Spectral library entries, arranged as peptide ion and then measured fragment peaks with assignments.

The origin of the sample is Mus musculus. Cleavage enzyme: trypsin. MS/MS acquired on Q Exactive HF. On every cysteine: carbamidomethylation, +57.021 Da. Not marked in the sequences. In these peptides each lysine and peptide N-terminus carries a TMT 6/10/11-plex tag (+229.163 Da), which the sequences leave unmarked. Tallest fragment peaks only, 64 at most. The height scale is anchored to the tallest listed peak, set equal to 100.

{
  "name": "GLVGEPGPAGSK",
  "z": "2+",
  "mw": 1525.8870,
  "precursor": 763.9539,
  "masses": [100.104, 136.076, 155.082, 173.150, 176.160, 186.153, 188.160, 214.127, 226.119, 229.167, 230.171, 252.135, 259.197, 287.192, 295.177, 323.172, 331.218, 344.714, 372.281, 376.276, 380.193, 399.272, 400.276, 421.751, 445.263, 463.309, 467.226, 471.350, 485.237, 488.305, 499.345, 516.301, 520.330, 534.301, 550.341, 556.367, 591.368, 613.333, 657.415, 684.369, 685.414, 686.360, 687.374, 688.427, 745.443, 782.461, 824.484, 839.485, 842.495, 953.528, 967.544, 968.544, 979.581, 1007.576, 1010.552, 1028.560, 1064.598, 1127.630, 1297.731, 1351.757, 1368.767, 1369.771, 1371.782, 1372.780],
  "heights": [1, 2, 6, 6, 3, 4, 5, 3, 2, 3, 78, 4, 8, 45, 3, 5, 2, 3, 43, 25, 3, 2, 69, 4, 8, 18, 3, 18, 5, 9, 39, 5, 32, 2, 4, 37, 8, 3, 50, 4, 59, 3, 10, 28, 25, 5, 6, 11, 100, 4, 4, 5, 3, 3, 2, 16, 2, 7, 3, 2, 3, 10, 9, 10],
  "ann": ["", "", "int PG", "", "", "", "", "", "int GPA", "", "whole tag", "int PGP", "a1", "b1", "", "int PGPA", "", "", "a2", "y1", "int PGPAG", "", "b2", "y7++", "", "y2", "int PGPAGS", "a3", "", "", "b3", "", "y3", "", "", "b4", "y4", "", "a5", "", "b5", "", "", "y5", "y6", "b6", "y7-H2O", "b7", "y7", "y8-H2O", "", "", "a9", "b9", "y9-H2O", "y9", "b10", "y10", "", "", "", "", "", ""]
}
Probability correct: 99%

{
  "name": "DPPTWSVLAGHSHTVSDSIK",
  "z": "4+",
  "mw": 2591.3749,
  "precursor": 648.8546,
  "masses": [102.056, 110.072, 120.081, 132.081, 136.076, 159.092, 159.113, 167.093, 173.129, 175.119, 176.160, 187.087, 187.108, 195.088, 201.124, 225.099, 230.171, 239.114, 248.181, 258.146, 266.125, 273.213, 282.121, 297.677, 308.136, 320.680, 345.198, 351.214, 353.158, 376.276, 379.211, 389.701, 404.715, 442.251, 448.231, 489.361, 521.293, 528.295, 560.401, 573.253, 576.393, 596.322, 612.342, 622.342, 640.352, 655.855, 679.378, 691.422, 707.373, 725.389, 766.395, 778.453, 784.406, 798.437, 826.432, 877.520, 895.453, 913.462, 978.569, 985.463, 1012.532, 1115.629, 1171.526, 1202.667],
  "heights": [6, 52, 9, 9, 21, 100, 6, 7, 7, 9, 5, 12, 6, 9, 7, 18, 59, 6, 5, 5, 10, 8, 6, 5, 7, 5, 76, 6, 5, 81, 5, 5, 5, 38, 6, 20, 9, 5, 7, 5, 42, 9, 22, 27, 55, 6, 9, 15, 13, 5, 37, 45, 9, 8, 11, 19, 35, 23, 21, 5, 9, 10, 5, 7],
  "ann": ["", "immonium H", "", "", "", "immonium W", "int SV-CO", "int GH-CO", "int TV-CO", "", "", "", "int SV", "int GH", "int TV", "int HS", "whole tag", "int HT", "", "", "int AGH", "", "int GHS", "", "", "", "b1", "", "int AGHS", "y1", "int LAGH", "", "", "b2", "", "y2", "b3-H2O", "", "", "", "y3", "", "", "b4-H2O", "b4", "", "", "y4", "", "y12-H2O++", "", "y5", "", "a5", "b5", "y6", "b6-H2O", "b6", "y7", "", "b7", "y8", "", "y9"]
}
Probability correct: 99%

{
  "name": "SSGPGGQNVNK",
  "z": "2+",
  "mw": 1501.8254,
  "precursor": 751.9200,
  "masses": [110.072, 155.082, 171.077, 173.150, 175.119, 175.157, 176.160, 186.153, 188.160, 230.171, 272.172, 289.208, 313.244, 317.203, 339.235, 340.162, 367.230, 376.240, 376.277, 404.235, 424.252, 433.262, 433.298, 461.256, 468.276, 473.293, 490.320, 511.320, 539.280, 565.295, 583.305, 589.388, 615.331, 672.354, 680.358, 686.407, 689.401, 703.433, 742.921, 743.414, 772.419, 800.413, 815.448, 831.492, 886.463, 888.515, 914.455, 945.534, 985.532, 1013.526, 1042.588, 1099.609, 1127.569, 1128.555, 1145.582, 1186.644, 1273.677, 1310.680, 1327.699, 1328.690, 1344.715, 1345.711, 1347.730, 1348.719],
  "heights": [3, 3, 3, 7, 5, 3, 9, 4, 7, 100, 7, 8, 2, 13, 9, 2, 17, 7, 18, 9, 3, 4, 5, 12, 6, 3, 15, 3, 2, 6, 38, 7, 6, 5, 2, 2, 5, 9, 5, 6, 3, 9, 5, 3, 3, 3, 17, 3, 5, 6, 7, 6, 6, 6, 4, 5, 5, 2, 4, 5, 9, 14, 7, 9],
  "ann": ["", "", "", "", "", "", "", "", "", "whole tag", "", "a1", "", "b1", "", "int PGGQ", "", "a2", "y1", "b2", "", "a3", "", "b3", "", "y2-NH3", "y2", "", "", "", "", "y3", "b5", "b6", "", "y4-NH3", "", "y4", "precursor-H2O++", "precursor-NH3++", "a7", "b7", "", "y5", "a8", "y6", "b8", "y7", "a9", "b9", "y8", "y9", "b10", "", "", "y10", "", "", "", "", "", "", "", ""]
}
Probability correct: 99%

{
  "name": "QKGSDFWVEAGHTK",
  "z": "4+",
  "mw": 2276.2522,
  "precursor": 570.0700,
  "masses": [101.116, 102.056, 110.072, 120.081, 132.081, 159.092, 167.093, 173.150, 187.087, 195.088, 214.545, 230.171, 239.114, 298.690, 307.695, 327.200, 358.229, 376.276, 430.275, 433.297, 448.243, 451.795, 459.314, 476.322, 477.324, 487.288, 487.313, 487.788, 508.262, 523.345, 547.327, 560.823, 561.323, 589.833, 595.833, 614.383, 617.383, 623.288, 625.369, 631.363, 632.369, 639.367, 639.867, 640.365, 653.864, 654.362, 671.404, 689.900, 703.897, 742.442, 768.418, 816.441, 817.442, 819.450, 820.449, 853.476, 871.484, 974.571, 981.510, 983.518, 984.519, 1121.639, 1122.615, 1150.591],
  "heights": [2, 6, 54, 8, 3, 36, 4, 1, 2, 5, 3, 30, 2, 8, 3, 4, 3, 28, 2, 1, 1, 2, 4, 3, 38, 7, 3, 100, 3, 6, 8, 4, 37, 4, 2, 6, 4, 5, 1, 2, 2, 2, 3, 22, 1, 23, 7, 2, 7, 4, 5, 1, 3, 1, 2, 3, 3, 7, 4, 3, 3, 5, 2, 1],
  "ann": ["", "immonium E", "immonium H", "immonium F", "", "immonium W", "int GH-CO", "", "", "int GH", "", "whole tag", "int HT", "y3-H2O++", "y3++", "y4-H2O++", "b1", "y1", "b4++", "", "", "", "y2-H2O", "", "y2", "", "", "b5++", "", "", "", "", "b6++", "", "", "y3", "", "", "", "", "", "", "", "", "", "b7++", "y4", "", "b8++", "y5", "b9++", "", "", "", "", "y6-H2O", "y6", "b5", "", "", "", "b6", "", ""]
}
Probability correct: 99%

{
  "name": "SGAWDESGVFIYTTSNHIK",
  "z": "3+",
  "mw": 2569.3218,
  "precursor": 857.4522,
  "masses": [102.056, 110.072, 120.081, 136.076, 159.092, 175.119, 176.160, 185.092, 188.160, 218.056, 223.156, 230.171, 233.165, 235.083, 245.077, 252.109, 261.161, 265.119, 290.147, 302.114, 313.713, 314.099, 316.174, 317.203, 339.142, 343.255, 353.709, 373.688, 374.225, 376.276, 417.267, 438.209, 440.190, 445.262, 472.720, 489.361, 499.345, 501.231, 541.236, 603.347, 626.420, 631.342, 704.302, 706.411, 723.434, 740.463, 746.369, 827.496, 847.415, 875.411, 928.544, 934.447, 962.445, 991.469, 1001.456, 1019.466, 1029.591, 1090.539, 1118.534, 1175.630, 1192.656, 1237.605, 1265.604, 1378.686],
  "heights": [9, 41, 84, 33, 6, 10, 5, 4, 5, 4, 7, 69, 12, 4, 9, 5, 5, 6, 4, 4, 8, 6, 4, 8, 6, 5, 4, 4, 8, 97, 8, 5, 5, 36, 7, 65, 4, 18, 4, 9, 28, 29, 5, 4, 4, 12, 66, 16, 7, 21, 11, 5, 19, 6, 13, 100, 15, 22, 57, 4, 12, 5, 28, 5],
  "ann": ["immonium E", "immonium H", "immonium F", "immonium Y", "immonium W", "", "", "", "", "", "", "whole tag", "int FI-CO", "", "int DE", "int NH", "int FI", "int YT", "", "int WD", "y3++", "", "", "b1", "int SNH", "", "", "", "b2", "y1", "a3", "", "int TSNH", "b3", "", "y2", "", "", "", "a4", "y3", "b4", "", "", "y4-NH3", "y4", "b5", "y5", "a6", "b6", "y6", "a7", "b7", "a8", "b8-H2O", "b8", "y7", "y17-NH3++", "b9", "y8-NH3", "y8", "a10", "b10", "b11"]
}
Probability correct: 99%

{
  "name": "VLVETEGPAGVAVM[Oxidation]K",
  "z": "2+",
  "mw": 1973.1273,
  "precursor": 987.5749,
  "masses": [110.072, 173.150, 176.160, 186.153, 188.160, 226.119, 229.166, 230.171, 260.205, 273.213, 288.237, 297.193, 301.244, 325.187, 328.235, 328.255, 329.239, 354.214, 376.276, 382.210, 394.173, 396.224, 414.329, 442.323, 459.314, 513.397, 523.312, 541.393, 558.382, 622.382, 629.420, 642.440, 670.435, 693.419, 727.449, 728.493, 743.489, 753.474, 771.483, 785.510, 872.531, 882.516, 900.526, 946.569, 953.599, 955.575, 957.547, 1010.622, 1074.614, 1097.645, 1125.637, 1139.662, 1182.661, 1240.713, 1253.739, 1281.729, 1352.761, 1369.754, 1423.846, 1451.834, 1468.823, 1581.908, 1753.009, 1755.020],
  "heights": [2, 6, 5, 4, 5, 4, 3, 100, 3, 8, 3, 3, 44, 3, 3, 4, 71, 3, 27, 2, 2, 3, 9, 75, 36, 10, 5, 38, 18, 3, 27, 8, 42, 4, 3, 4, 4, 5, 19, 14, 7, 8, 21, 2, 13, 16, 20, 22, 3, 3, 7, 6, 9, 7, 3, 8, 7, 6, 2, 3, 3, 2, 3, 2],
  "ann": ["", "", "", "", "", "int GPA", "", "whole tag", "", "", "", "", "a1", "int PAGV", "", "", "b1", "", "y1", "", "", "int PAGVA", "a2", "b2", "y2-CH4SO", "a3", "y2", "b3", "y3-CH4SO", "y3", "y4-CH4SO", "a4", "b4", "y4", "", "y5-CH4SO", "a5", "b5-H2O", "b5", "y6-CH4SO", "a6", "b6-H2O", "b6", "", "y8-CH4SO", "precursor-CH4SO++", "b7", "y9-CH4SO", "y9", "a9", "b9", "y10-CH4SO", "b10", "y11-CH4SO", "a11", "b11", "b12", "y12-CH4SO", "a13", "b13", "y13-CH4SO", "y14-CH4SO", "", ""]
}
Probability correct: 99%